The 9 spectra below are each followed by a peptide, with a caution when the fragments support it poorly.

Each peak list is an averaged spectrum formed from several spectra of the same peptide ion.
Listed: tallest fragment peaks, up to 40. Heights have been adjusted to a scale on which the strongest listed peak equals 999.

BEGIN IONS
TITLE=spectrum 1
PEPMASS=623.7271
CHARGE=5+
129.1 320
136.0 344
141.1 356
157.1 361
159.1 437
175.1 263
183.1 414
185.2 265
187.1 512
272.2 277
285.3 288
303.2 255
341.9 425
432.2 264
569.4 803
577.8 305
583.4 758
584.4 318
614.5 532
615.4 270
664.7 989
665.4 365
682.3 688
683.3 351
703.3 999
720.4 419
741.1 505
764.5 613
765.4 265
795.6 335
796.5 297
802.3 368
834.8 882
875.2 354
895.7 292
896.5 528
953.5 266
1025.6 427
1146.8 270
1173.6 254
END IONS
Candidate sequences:
#1 ADEGKLPLALDSRPPSEALEETLLHEQR	99%
Modifications: none; Calculated monoisotopic mass: 3113.5993 Da; Residues whose order the peaks leave open: A1-D2, E3-L6, S12-R13, P14-E20
Explained peaks: {"y1-18": 157.1, "a2": 159.1, "y1": 175.1, "b2": 187.1, "y4^2 or y2-18": 285.3, "y2": 303.2, "y5^2": 341.9, "y3": 432.2, "y4": 569.4, "b6": 614.5, "b6+i": 615.4, "y17^3": 664.7, "y5": 682.3, "y5+i": 683.3, "y18^3": 703.3, "y20^3": 764.5, "y6": 795.6, "y21^3": 802.3, "y22^3": 834.8, "y15^2": 875.2, "b9": 895.7, "y7": 896.5, "y8": 1025.6}

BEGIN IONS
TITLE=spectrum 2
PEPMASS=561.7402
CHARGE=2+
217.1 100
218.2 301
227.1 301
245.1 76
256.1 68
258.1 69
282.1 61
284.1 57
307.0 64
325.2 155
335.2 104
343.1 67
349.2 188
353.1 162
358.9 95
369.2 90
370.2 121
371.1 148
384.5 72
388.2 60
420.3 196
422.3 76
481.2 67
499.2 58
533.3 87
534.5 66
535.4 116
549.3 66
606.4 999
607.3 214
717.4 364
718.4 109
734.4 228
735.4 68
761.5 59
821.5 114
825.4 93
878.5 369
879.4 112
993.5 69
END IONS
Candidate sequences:
#1 EDGSQGEAMAK	99%
Modifications: none; Calculated monoisotopic mass: 1121.4659 Da; Residues whose order the peaks leave open: A10-K11
Explained peaks: {"a2": 217.1, "y2": 218.2, "b2-18": 227.1, "b2": 245.1, "b3-18": 284.1, "y3": 349.2, "y7-18^2": 358.9, "b4-18": 371.1, "y4": 420.3, "b5-18": 499.2, "y5": 549.3, "y6": 606.4, "y6+i": 607.3, "y7": 734.4, "y7+i": 735.4, "y8": 821.5, "y9": 878.5, "y9+i": 879.4, "y10": 993.5}

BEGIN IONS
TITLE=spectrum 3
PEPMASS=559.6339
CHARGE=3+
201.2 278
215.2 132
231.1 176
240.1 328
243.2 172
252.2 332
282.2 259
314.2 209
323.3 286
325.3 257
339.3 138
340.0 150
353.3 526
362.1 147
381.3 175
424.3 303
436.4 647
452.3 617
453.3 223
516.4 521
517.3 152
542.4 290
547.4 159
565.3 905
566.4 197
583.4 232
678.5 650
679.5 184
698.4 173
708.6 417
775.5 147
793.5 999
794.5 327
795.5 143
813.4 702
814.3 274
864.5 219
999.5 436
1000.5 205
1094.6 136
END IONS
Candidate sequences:
#1 APAIVMDDADLEL(+6)AVK	99%
Modifications: a heavy SILAC label on L13; Calculated monoisotopic mass: 1675.8798 Da; Residues whose order the peaks leave open: A1-A3, L13-K16
Explained peaks: {"b3": 240.1, "a4": 325.3, "y6^2": 340.0, "b4": 353.3, "y4": 436.4, "b5": 452.3, "b5+i": 453.3, "y5-18": 547.4, "y5": 565.3, "y5+i": 566.4, "b6": 583.4, "y6": 678.5, "y6+i": 679.5, "b7": 698.4, "y7-18": 775.5, "y7": 793.5, "y7+i": 794.5, "b8": 813.4, "b8+i": 814.3, "y8": 864.5, "b10": 999.5, "b10+i": 1000.5, "y10": 1094.6}

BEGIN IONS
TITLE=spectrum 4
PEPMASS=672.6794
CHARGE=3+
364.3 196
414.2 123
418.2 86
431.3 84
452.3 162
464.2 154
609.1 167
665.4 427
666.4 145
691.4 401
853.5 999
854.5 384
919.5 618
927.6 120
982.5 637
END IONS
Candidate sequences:
#1 LFAQVMATTAEGMVNDAL(+6)K	60%
Explained peaks: {"y4": 452.3, "y6": 665.4, "y6+i": 666.4, "y8": 853.5, "y8+i": 854.5, "y9": 982.5}

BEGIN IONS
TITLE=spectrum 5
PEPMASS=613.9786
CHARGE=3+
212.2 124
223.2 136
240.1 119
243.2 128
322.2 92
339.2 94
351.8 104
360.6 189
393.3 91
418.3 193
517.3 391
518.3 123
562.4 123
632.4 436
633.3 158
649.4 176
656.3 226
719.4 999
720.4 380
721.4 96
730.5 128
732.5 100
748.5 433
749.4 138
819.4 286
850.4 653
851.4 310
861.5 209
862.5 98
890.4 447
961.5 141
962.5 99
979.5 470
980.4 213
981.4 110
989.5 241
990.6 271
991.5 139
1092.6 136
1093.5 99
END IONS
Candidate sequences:
#1 L(+6)ADKQSVLEMSDVNER	99%
Modifications: a heavy SILAC label on L1; Calculated monoisotopic mass: 1838.9140 Da; Residues whose order the peaks leave open: L1-Q5, N14-R16
Explained peaks: {"y3": 418.3, "y4": 517.3, "y4+i": 518.3, "b5": 562.4, "y5": 632.4, "y5+i": 633.3, "b6": 649.4, "y6": 719.4, "y6+i": 720.4, "b7-18": 730.5, "b7": 748.5, "b7+i": 749.4, "y7": 850.4, "y7+i": 851.4, "b8": 861.5, "b8+i": 862.5, "y8-18": 961.5, "y8-18+i": 962.5, "y8": 979.5, "y8+i": 980.4, "b9": 990.6, "b9+i": 991.5, "y9": 1092.6, "y9+i": 1093.5}

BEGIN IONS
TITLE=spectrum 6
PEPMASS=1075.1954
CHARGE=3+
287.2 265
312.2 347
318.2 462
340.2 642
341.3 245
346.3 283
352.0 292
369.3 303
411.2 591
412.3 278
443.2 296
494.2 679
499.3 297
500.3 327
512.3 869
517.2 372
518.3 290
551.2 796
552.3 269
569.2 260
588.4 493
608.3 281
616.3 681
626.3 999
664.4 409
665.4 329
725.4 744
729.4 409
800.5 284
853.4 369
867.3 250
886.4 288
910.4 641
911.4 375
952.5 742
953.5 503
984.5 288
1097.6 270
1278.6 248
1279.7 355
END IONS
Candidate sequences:
#1 Q(pyro)DLATGGVQVLSSTFLDETPSLAPNGTM(ox)VIY	90%
Modifications: cyclisation to pyroglutamate on Q1 and oxidation on M28; Calculated monoisotopic mass: 3222.5642 Da; Residues whose order the peaks leave open: Q1-L3, L11-T19, P20-A23, P24-Y31
Explained peaks: {"a3": 312.2, "b3": 340.2, "b4": 411.2, "b5-18": 494.2, "b5": 512.3, "b6-18": 551.2, "b6-18+i": 552.3, "b6": 569.2, "b7-18": 608.3, "b7": 626.3, "b8": 725.4, "b9": 853.4, "y8": 910.4, "y8+i": 911.4, "b10": 952.5, "b10+i": 953.5, "y12": 1278.6}

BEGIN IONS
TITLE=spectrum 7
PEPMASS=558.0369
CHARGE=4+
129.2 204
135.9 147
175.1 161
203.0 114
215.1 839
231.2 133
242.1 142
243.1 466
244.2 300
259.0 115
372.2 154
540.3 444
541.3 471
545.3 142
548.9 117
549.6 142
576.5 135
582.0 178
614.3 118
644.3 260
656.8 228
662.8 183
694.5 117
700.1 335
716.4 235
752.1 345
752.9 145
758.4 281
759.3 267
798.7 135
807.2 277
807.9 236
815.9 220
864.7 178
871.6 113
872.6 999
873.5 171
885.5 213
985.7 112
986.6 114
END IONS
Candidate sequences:
#1 LEEIIQAHDGHN(deam)LNVQLER	80%
#2 LEEIIQAHDGHNLN(deam)VQLER	15%
Localization is not certain.
Explained peaks (top candidate): {"y1": 175.1, "a2": 215.1, "b2": 243.1, "b3": 372.2, "y4": 545.3, "y5": 644.3, "y13^2": 752.1, "y6": 758.4, "y7": 871.6, "y8": 986.6}

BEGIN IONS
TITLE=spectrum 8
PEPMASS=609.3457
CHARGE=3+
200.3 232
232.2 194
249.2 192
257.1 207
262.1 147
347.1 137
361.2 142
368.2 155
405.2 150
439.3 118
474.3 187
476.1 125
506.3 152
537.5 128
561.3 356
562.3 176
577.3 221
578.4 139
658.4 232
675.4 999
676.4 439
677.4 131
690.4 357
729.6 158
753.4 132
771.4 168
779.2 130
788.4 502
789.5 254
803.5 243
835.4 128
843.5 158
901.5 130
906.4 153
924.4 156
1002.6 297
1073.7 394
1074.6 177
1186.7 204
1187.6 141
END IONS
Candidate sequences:
#1 AGAANAALLAAQIL(+6)ATHDK	90%
Modifications: a heavy SILAC label on L14; Calculated monoisotopic mass: 1825.0153 Da; Residues whose order the peaks leave open: A1-L8, A11-Q12, L14-H17, D18-K19
Explained peaks: {"y3^2 or b3": 200.3, "y2": 262.1, "b5-17 or b9-18^2": 368.2, "b11-18^2 or b6-17": 439.3, "y10^2": 537.5, "y6": 690.4, "b9": 753.4, "y7": 803.5, "y9": 1002.6, "y10": 1073.7, "y10+i": 1074.6, "y11": 1186.7, "y11+i": 1187.6}

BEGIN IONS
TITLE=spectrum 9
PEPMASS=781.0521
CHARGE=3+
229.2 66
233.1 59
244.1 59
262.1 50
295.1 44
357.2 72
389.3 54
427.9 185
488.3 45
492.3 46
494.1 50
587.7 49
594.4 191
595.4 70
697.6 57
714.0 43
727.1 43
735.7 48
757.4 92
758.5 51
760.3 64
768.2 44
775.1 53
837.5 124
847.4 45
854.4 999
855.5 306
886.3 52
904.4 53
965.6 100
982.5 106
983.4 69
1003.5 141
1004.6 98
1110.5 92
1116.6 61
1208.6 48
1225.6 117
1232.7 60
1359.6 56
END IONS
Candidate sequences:
#1 GKGTVSTESGVLN(deam)QQPYGFNTR	99%
Modifications: deamidation on N13; Calculated monoisotopic mass: 2340.1346 Da; Residues whose order the peaks leave open: G1-E8, G18-R22
Explained peaks: {"y7^2": 427.9, "y5": 594.4, "y5+i": 595.4, "y6": 757.4, "y6+i": 758.5, "b8": 760.3, "precursor-18^3": 775.1, "y7-17": 837.5, "b9": 847.4, "y7": 854.4, "y7+i": 855.5, "b10": 904.4, "y8-17": 965.6, "y8": 982.5, "y8+i": 983.4, "b11": 1003.5, "b11+i": 1004.6, "y9": 1110.5, "b12": 1116.6, "y10-17": 1208.6, "y10": 1225.6, "b14": 1359.6}

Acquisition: Sample organism: Escherichia coli. Fragment ions were generated by HCD. Low-resolution MS/MS; allow 0.5 m/z on fragment masses.